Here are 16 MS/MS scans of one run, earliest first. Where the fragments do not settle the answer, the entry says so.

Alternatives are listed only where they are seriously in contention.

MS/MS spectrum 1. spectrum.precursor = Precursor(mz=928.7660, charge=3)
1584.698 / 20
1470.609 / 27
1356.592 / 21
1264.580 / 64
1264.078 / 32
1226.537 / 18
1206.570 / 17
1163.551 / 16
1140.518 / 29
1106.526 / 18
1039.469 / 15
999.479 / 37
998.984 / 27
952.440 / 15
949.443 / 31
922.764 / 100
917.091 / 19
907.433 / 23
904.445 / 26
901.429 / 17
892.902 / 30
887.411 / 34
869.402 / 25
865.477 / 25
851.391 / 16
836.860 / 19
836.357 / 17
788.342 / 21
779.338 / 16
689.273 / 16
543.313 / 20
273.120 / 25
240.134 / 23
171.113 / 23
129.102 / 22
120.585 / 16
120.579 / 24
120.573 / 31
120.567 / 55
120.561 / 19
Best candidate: [+42.0106]-SKDSNDVVILNSNSESTTGEENKM[+15.9949]K
Certainty: highly likely
Also possible: SK[+42.0106]DSNDVVILNSNSESTTGEENKM[+15.9949]K (less likely)
Positional isomers that this scan does not fully resolve.
Share of listed intensity explained: 61% | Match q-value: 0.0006 | Source protein: Condensin complex subunit capg-1 (capg-1, G5EFJ4) | Residues: 380-404 | Order taken from the database: S1-K2, S4-D6, S12-N13, S14-E15, S16-T17, G19-K25
Peak identities (first sequence): y7 = 851.391 | y8 = 952.440 | y10 = 1140.518 | y12 = 1356.592 | y14^2+ = 779.338 | y15^2+ = 836.357 | y16^2+ = 892.902 | y17^2+ = 949.443 | y18^2+ = 998.984 | y22^2+ = 1206.570 | y23^2+ = 1264.078 | b6 = 689.273 | b7 = 788.342 | b8 = 887.411 | y1-18 = 129.102 | b2-18 = 240.134 | b8-18 = 869.402 | precursor-64^3+ = 907.433 | precursor-18^3+ = 922.764 | y15^2+ iso1 = 836.860 | y18^2+ iso1 = 999.479 | y23^2+ iso1 = 1264.580

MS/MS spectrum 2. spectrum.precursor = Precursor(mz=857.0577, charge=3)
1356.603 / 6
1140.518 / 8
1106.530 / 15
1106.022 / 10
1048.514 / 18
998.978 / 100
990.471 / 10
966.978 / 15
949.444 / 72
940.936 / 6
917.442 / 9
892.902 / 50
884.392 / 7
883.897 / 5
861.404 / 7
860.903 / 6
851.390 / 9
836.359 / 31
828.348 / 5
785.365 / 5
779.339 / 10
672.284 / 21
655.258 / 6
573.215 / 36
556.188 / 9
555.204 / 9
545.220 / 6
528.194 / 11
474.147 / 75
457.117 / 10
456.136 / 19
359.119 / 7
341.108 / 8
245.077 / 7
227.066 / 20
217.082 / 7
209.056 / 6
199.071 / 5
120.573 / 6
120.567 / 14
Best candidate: [+42.0106]-DSNDVVILNSNSESTTGEENKM[+15.9949]K
Certainty: more likely than not
Peak identities: y7 = 851.390 | y10 = 1140.518 | y12 = 1356.603 | y14^2+ = 779.339 | y15^2+ = 836.359 | y16^2+ = 892.902 | y17^2+ = 949.444 | y18^2+ = 998.978 | y19^2+ = 1048.514 | y20^2+ = 1106.022 | b2 = 245.077 | b3 = 359.119 | b4 = 474.147 | b5 = 573.215 | b6 = 672.284 | b7 = 785.365 | y16-64^2+ = 860.903 | y16-18^2+ = 883.897 | y16-17^2+ = 884.392 | y17-64^2+ = 917.442 | y17-17^2+ = 940.936 | y18-64^2+ = 966.978 | y18-17^2+ = 990.471 | b2-18 = 227.066 | b3-18 = 341.108 | b4-18 = 456.136 | b4-17 = 457.117 | b5-18 = 555.204 | b5-17 = 556.188 | b6-17 = 655.258 | a2 = 217.082 | a5 = 545.220 | y16-64^2+ iso1 = 861.404 | y20^2+ iso1 = 1106.530

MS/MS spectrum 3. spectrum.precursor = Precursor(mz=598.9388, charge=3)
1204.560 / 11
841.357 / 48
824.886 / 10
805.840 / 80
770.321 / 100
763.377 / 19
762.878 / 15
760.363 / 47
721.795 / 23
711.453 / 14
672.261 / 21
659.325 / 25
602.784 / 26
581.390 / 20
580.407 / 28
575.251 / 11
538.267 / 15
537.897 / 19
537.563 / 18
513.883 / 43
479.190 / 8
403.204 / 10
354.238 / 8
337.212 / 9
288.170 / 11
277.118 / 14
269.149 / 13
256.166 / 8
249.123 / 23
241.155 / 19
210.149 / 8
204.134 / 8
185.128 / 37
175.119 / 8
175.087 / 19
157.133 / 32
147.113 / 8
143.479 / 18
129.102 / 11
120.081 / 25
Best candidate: LAAPVEVEEMEGDNNR with a sodium ion in place of a proton (+21.982 Da) (unlocalised)
Certainty: highly likely
Source protein: Condensin complex subunit dpy-26 (dpy-26, G5EGE9) | Residues: 665-680
Peak identities: y1 = 175.119 | y3 = 403.204 | y5 = 575.251 | y11^2+ = 672.261 | y12^2+ = 721.795 | y13^2+ = 770.321 | y13^3+ = 513.883 | y14^2+ = 805.840 | y14^3+ = 537.563 | y15^2+ = 841.357 | b2 = 185.128 | b3 = 256.166 | a2 = 157.133 | y14^3+ iso1 = 537.897

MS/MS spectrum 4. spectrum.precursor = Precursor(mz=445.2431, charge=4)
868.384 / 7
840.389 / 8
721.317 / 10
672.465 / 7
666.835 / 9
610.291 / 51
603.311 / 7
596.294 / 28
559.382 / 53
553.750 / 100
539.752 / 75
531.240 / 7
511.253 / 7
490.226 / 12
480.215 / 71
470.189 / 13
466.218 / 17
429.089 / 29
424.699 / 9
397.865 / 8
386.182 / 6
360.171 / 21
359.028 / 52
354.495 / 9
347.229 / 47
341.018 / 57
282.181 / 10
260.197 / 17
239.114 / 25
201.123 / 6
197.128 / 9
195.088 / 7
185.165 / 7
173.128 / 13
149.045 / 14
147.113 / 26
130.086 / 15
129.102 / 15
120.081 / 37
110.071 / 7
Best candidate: THFHH[+57.0215]NQFIIVSLK
Certainty: less likely
Also possible: THFH[+57.0215]HNQFIIVSLK (less likely)
Positional isomers that this scan does not fully resolve.
Peak identities (first sequence): y1 = 147.113 | y2 = 260.197 | y3 = 347.229 | y5 = 559.382 | y6 = 672.465 | b2 = 239.114 | b3 = 386.182 | b7^2+ = 480.215 | b8^2+ = 553.750 | b9^2+ = 610.291 | b10^2+ = 666.835 | y1-18 = 129.102 | y1-17 = 130.086 | int SL-28 = 173.128 | int SL = 201.123 | Imm-H = 110.071 | Imm-F = 120.081

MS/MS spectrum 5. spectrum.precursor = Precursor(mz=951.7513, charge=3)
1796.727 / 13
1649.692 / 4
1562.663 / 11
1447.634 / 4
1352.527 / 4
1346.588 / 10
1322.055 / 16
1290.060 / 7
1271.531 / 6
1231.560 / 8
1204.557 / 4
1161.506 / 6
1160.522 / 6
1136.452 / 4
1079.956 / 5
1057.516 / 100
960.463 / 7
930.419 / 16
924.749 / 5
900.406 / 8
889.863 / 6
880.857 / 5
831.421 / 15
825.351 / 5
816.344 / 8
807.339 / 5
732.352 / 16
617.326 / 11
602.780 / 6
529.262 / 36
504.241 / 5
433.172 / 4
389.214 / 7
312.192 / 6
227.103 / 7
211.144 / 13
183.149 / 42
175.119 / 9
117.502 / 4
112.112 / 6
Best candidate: [+26.0157]-ALTSDDDRPYADTDSM[+15.9949]PEVDLDVDR
Certainty: more likely than not
Peak identities: y1 = 175.119 | y3 = 389.214 | y4 = 504.241 | y5 = 617.326 | y6 = 732.352 | y7 = 831.421 | y8 = 960.463 | y9 = 1057.516 | y9^2+ = 529.262 | y10 = 1204.557 | y10^2+ = 602.780 | y22^2+ = 1271.531 | y23^2+ = 1322.055 | b2 = 211.144 | b3 = 312.192 | b8 = 900.406 | b10 = 1160.522 | b11 = 1231.560 | b12 = 1346.588 | b13 = 1447.634 | b14 = 1562.663 | b15 = 1649.692 | b15^2+ = 825.351 | b16 = 1796.727 | y23-64^2+ = 1290.060 | b15-18^2+ = 816.344 | b16-18^2+ = 889.863 | a2 = 183.149 | precursor-64^3+ = 930.419 | int PE = 227.103

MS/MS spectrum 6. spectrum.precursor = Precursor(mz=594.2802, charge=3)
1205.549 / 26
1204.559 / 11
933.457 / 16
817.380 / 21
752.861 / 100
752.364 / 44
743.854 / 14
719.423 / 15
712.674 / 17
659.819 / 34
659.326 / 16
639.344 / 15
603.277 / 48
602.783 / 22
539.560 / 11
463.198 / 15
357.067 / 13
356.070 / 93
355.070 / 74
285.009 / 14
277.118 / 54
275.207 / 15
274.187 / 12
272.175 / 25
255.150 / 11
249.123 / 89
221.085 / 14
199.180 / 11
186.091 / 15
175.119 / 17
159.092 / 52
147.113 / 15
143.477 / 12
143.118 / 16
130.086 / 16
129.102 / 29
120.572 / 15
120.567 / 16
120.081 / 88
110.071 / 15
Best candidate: FEWLSDEEAHFN[+0.9840]KK
Certainty: more likely than not
Peak identities: y1 = 147.113 | y2 = 275.207 | y10 = 1205.549 | y10^2+ = 603.277 | y11^2+ = 659.819 | y12^2+ = 752.861 | y13^2+ = 817.380 | b2 = 277.118 | b3 = 463.198 | y1-18 = 129.102 | y1-17 = 130.086 | y12-18^2+ = 743.854 | a2 = 249.123 | Imm-H = 110.071 | Imm-F = 120.081 | Imm-W = 159.092

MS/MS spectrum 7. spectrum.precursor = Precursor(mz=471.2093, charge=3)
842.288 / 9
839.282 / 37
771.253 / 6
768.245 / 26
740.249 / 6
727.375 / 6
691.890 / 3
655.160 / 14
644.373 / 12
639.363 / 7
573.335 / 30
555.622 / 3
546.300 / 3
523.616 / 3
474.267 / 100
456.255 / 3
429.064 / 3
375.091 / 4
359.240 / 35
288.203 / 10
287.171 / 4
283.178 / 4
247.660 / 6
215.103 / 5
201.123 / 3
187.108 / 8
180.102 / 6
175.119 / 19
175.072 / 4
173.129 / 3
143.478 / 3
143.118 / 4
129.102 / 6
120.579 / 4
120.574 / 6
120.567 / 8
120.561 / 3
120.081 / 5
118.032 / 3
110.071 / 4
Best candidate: LM[+15.9949]DPELAVDALR with an iron(III) ion in place of three protons (+52.911 Da) (unlocalised)
Certainty: highly likely
Source protein: Condensin complex subunit 1 (dpy-28, Q9U2M1) | Residues: 883-894
Peak identities: y1 = 175.119 | y2 = 288.203 | y3 = 359.240 | y4 = 474.267 | y5 = 573.335 | y5^2+ = 287.171 | y6 = 644.373 | b3 = 429.064 | b5 = 655.160 | b6 = 768.245 | b7 = 839.282 | y4-18 = 456.255 | a6 = 740.249 | int VD-28 = 187.108 | int VD = 215.103

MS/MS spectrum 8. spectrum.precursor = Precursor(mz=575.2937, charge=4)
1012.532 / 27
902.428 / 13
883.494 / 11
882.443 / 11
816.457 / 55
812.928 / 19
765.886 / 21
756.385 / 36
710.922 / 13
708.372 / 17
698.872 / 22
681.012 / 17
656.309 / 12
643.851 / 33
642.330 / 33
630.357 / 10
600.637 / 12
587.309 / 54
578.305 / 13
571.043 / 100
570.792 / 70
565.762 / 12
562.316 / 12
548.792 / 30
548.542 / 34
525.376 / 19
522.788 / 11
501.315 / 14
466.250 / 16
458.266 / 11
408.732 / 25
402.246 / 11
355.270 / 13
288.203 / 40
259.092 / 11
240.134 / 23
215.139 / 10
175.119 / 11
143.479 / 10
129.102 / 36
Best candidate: EK[+43.0058]IEMLDLC[+57.0215]LKDHEVNIR
Certainty: less likely
Also possible: [+43.0058]-EKIEMLDLC[+57.0215]LKDHEVNIR (less likely)
Positional isomers that this scan does not fully resolve.
Peak identities (first sequence): y1 = 175.119 | y2 = 288.203 | y3 = 402.246 | y4 = 501.315 | y5 = 630.357 | y7 = 882.443 | y9^2+ = 562.316 | y10^2+ = 642.330 | y11^2+ = 698.872 | y11^3+ = 466.250 | y12^2+ = 756.385 | y13^2+ = 812.928 | b7 = 902.428 | b5-18 = 656.309 | precursor-18^4+ = 570.792 | precursor-17^4+ = 571.043

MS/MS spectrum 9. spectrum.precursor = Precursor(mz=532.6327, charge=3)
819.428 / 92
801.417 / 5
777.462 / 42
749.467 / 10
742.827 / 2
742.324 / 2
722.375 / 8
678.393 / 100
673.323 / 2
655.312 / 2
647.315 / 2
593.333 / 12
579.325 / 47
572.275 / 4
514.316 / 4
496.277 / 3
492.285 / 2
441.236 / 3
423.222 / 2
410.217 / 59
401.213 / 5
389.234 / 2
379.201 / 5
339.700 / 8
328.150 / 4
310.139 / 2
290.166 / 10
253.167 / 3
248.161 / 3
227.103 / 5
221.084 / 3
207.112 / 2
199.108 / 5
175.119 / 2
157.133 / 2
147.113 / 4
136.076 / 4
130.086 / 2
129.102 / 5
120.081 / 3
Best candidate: [+26.0157]-IRPADVVPETIMTK
Certainty: about even
Peak identities: y1 = 147.113 | y2 = 248.161 | y3 = 379.201 | y4 = 492.285 | y5 = 593.333 | y6 = 722.375 | y7 = 819.428 | y7^2+ = 410.217 | b5 = 579.325 | b5^2+ = 290.166 | b6 = 678.393 | b6^2+ = 339.700 | b7 = 777.462 | b7^2+ = 389.234 | y1-18 = 129.102 | y1-17 = 130.086 | y7-18 = 801.417 | y7-18^2+ = 401.213 | a7 = 749.467 | int PE-28 = 199.108 | int PE = 227.103 | int PET-18 = 310.139 | int PET = 328.150 | int PETI = 441.236 | int PETIM = 572.275 | int PETIMT = 673.323

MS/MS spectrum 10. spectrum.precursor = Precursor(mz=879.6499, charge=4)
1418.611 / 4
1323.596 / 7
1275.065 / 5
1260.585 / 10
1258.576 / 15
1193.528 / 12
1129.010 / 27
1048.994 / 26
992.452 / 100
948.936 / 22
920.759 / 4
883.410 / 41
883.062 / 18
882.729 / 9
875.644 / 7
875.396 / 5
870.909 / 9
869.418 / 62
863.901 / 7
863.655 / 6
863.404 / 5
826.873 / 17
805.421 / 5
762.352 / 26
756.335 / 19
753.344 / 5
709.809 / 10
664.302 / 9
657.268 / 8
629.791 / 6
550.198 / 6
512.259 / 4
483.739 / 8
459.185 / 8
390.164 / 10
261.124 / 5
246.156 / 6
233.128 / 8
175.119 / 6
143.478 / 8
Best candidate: M[+15.9949]TDGHVVLPYEC[+57.0215]ISMIEPHREAYEEHEAR isolated at M+1
Certainty: highly likely
Share of listed intensity explained: 90% | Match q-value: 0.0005 | Source protein: Chromosome condensation protein dpy-27 (dpy-27, P48996) | Residues: 1083-1111 | Order taken from the database: M1-V6, P18-E25, H26-E27
Peak identities: y1 = 175.119 | y2 = 246.156 | y4 = 512.259 | y12^2+ = 762.352 | y13^2+ = 826.873 | y14^2+ = 883.410 | y15^2+ = 948.936 | y16^2+ = 992.452 | y17^2+ = 1048.994 | y18^2+ = 1129.010 | y19^2+ = 1193.528 | y20^2+ = 1275.065 | y21^2+ = 1323.596 | y21^3+ = 882.729 | b6 = 657.268 | b7 = 756.335 | b8 = 869.418 | b9^2+ = 483.739 | b11 = 1258.576 | b11^2+ = 629.791 | b12 = 1418.611 | b12^2+ = 709.809 | y12-18^2+ = 753.344 | b8-64 = 805.421 | precursor-64^4+ = 863.404 | int PY-28 = 233.128 | int PY = 261.124 | int PYE = 390.164 | int PYEC[+57.0215] = 550.198 | precursor-64^4+ iso1 = 863.655 | precursor-64^4+ iso2 = 863.901 | y21^3+ iso1 = 883.062

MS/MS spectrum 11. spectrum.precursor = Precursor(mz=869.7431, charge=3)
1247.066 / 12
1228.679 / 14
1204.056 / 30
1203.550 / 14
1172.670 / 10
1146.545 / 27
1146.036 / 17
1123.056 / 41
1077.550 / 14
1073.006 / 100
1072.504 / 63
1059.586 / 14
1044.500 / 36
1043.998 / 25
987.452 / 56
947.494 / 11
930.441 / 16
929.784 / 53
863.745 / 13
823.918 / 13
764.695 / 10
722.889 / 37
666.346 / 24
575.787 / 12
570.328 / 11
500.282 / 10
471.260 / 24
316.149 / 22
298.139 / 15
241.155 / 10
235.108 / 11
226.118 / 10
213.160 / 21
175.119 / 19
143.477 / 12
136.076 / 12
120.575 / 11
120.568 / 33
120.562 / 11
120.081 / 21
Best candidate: unassigned

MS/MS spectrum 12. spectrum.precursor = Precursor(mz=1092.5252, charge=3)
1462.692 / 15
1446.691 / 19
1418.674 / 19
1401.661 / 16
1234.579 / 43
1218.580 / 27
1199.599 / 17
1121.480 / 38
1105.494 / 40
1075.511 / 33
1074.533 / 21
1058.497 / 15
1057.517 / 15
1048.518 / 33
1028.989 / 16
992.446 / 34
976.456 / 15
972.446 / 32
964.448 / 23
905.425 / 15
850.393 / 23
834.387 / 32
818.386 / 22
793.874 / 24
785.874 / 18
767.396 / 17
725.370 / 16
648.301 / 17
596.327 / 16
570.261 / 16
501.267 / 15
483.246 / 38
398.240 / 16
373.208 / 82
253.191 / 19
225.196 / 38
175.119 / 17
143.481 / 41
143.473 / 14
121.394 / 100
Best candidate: IIDDLENK[+43.0058]TMADNAELDIIESAWMQPEK
Certainty: less likely
Also possible: [+43.0058]-IIDDLENKTMADNAELDIIESAWMQPEK (less likely)
Positional isomers that this scan does not fully resolve.
Peak identities (first sequence): y3 = 373.208 | y4 = 501.267 | y6 = 818.386 | y8 = 976.456 | y9 = 1105.494 | y10 = 1218.580 | y12 = 1446.691 | y24-17^2+ = 1401.661

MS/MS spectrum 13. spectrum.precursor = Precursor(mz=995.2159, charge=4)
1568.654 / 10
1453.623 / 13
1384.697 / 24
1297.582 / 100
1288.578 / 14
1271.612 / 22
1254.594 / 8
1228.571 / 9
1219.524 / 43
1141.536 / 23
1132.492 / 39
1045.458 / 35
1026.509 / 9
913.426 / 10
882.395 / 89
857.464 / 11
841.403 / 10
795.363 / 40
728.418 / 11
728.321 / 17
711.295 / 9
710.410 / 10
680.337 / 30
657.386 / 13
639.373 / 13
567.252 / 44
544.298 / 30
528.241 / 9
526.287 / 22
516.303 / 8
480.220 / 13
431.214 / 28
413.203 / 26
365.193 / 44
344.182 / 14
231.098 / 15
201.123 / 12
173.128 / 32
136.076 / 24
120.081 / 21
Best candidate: SITEIIAEADNNIPSEQIDKDIDSFSSYSDISDW[+3.9949]R
Certainty: highly likely
Share of listed intensity explained: 90% | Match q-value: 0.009 | Source protein: Condensin complex subunit 1 (dpy-28, Q9U2M1) | Residues: 47-81 | Order taken from the database: S1-I2, T3-E4, A9-N12, P14-I22, S24-F25, W34-R35
Peak identities: y2 = 365.193 | y3 = 480.220 | y4 = 567.252 | y5 = 680.337 | y6 = 795.363 | y7 = 882.395 | y8 = 1045.458 | y9 = 1132.492 | y10 = 1219.524 | y12 = 1453.623 | y13 = 1568.654 | y22^2+ = 1297.582 | b2 = 201.123 | b4 = 431.214 | b5 = 544.298 | b6 = 657.386 | b7 = 728.418 | b8 = 857.464 | b12 = 1271.612 | b13 = 1384.697 | y22-18^2+ = 1288.578 | b4-18 = 413.203 | b5-18 = 526.287 | b6-18 = 639.373 | b7-18 = 710.410 | b12-17 = 1254.594 | a2 = 173.128 | a5 = 516.303 | int TE = 231.098 | int ITE = 344.182 | Imm-F = 120.081 | Imm-Y = 136.076

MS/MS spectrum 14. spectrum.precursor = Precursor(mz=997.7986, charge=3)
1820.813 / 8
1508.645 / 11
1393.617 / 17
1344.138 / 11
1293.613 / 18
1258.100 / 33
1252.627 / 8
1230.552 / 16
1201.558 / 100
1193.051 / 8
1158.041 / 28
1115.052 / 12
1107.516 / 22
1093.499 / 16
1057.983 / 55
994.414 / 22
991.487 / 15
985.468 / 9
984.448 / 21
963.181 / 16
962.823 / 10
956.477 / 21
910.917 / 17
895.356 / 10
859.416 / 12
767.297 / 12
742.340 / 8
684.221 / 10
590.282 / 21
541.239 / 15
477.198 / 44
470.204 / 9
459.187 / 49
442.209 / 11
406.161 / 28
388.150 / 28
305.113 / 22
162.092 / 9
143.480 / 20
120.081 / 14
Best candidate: [+42.0106]-FDTAISTVFFAQLDYHVVQTSDEC[+57.0215]R
Certainty: highly likely
Share of listed intensity explained: 77% | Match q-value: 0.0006 | Source protein: Chromosome condensation protein dpy-27 (dpy-27, P48996) | Residues: 637-661 | Order taken from the database: F1-D2, A11-L13, T20-R25
Peak identities: y6 = 767.297 | y7 = 895.356 | y9 = 1093.499 | y10 = 1230.552 | y11 = 1393.617 | y12 = 1508.645 | y15 = 1820.813 | y15^2+ = 910.917 | y16^2+ = 984.448 | y17^2+ = 1057.983 | y18^2+ = 1107.516 | y19^2+ = 1158.041 | y20^2+ = 1201.558 | y21^2+ = 1258.100 | y22^2+ = 1293.613 | y23^2+ = 1344.138 | b2 = 305.113 | b3 = 406.161 | b4 = 477.198 | b5 = 590.282 | y20-17^2+ = 1193.051 | b3-18 = 388.150 | b4-18 = 459.187 | b8-18 = 859.416 | a1 = 162.092 | Imm-F = 120.081

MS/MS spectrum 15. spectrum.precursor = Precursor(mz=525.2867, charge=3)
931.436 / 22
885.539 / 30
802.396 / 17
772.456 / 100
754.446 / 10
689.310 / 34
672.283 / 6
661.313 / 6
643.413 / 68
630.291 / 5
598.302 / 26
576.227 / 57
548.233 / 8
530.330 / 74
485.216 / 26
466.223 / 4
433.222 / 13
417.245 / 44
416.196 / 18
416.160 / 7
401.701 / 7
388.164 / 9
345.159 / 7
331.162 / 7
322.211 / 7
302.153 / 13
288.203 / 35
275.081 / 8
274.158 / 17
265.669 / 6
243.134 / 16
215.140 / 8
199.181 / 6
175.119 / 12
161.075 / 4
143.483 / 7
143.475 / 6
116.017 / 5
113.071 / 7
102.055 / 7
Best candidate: [+57.0215]-MINC[+57.0215]LLELLELR
Certainty: about even
Also possible: M[+57.0215]INC[+57.0215]LLELLELR (less likely)
Positional isomers that this scan does not fully resolve.
Peak identities (first sequence): y1 = 175.119 | y2 = 288.203 | y3 = 417.245 | y4 = 530.330 | y4^2+ = 265.669 | y5 = 643.413 | y5^2+ = 322.211 | y6 = 772.456 | y7 = 885.539 | b2 = 302.153 | b3 = 416.196 | b4 = 576.227 | b5 = 689.310 | b6 = 802.396 | b7 = 931.436 | y6-18 = 754.446 | b5-17 = 672.283 | a1 = 161.075 | a2 = 274.158 | a4 = 548.233 | a5 = 661.313 | int LE-28 = 215.140 | int LE = 243.134 | int NC[+57.0215] = 275.081 | int INC[+57.0215] = 388.164 | Imm-E = 102.055

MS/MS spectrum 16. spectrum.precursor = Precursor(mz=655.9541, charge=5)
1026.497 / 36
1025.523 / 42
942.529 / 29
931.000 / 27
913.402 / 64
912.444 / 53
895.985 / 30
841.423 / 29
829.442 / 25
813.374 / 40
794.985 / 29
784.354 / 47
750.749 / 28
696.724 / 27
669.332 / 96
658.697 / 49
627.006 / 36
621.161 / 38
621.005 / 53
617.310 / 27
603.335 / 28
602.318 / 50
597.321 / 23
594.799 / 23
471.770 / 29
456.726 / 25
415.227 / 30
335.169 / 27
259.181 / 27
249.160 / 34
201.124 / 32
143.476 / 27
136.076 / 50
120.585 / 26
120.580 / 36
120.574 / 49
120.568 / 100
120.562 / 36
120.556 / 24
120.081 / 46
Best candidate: DRPSVEEVIYLLAATELVHVDSDKN[-17.0265]KVPR
Certainty: less likely
Peak identities: y16^2+ = 895.985 | y19^3+ = 696.724 | b7 = 813.374 | b8 = 912.444 | b8^2+ = 456.726 | b9 = 1025.523 | b10^2+ = 594.799 | b15^2+ = 829.442 | Imm-Y = 136.076

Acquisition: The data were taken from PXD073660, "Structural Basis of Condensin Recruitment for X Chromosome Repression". Derived from Caenorhabditis elegans. The sample: treatment: BS3 cross-linking; dose: 0.5 mM BS3; extract: in-gel trypsin digest of cross-linked bands. The proteins had been digested by trypsin. Instrument for these spectra: Orbitrap Ascend.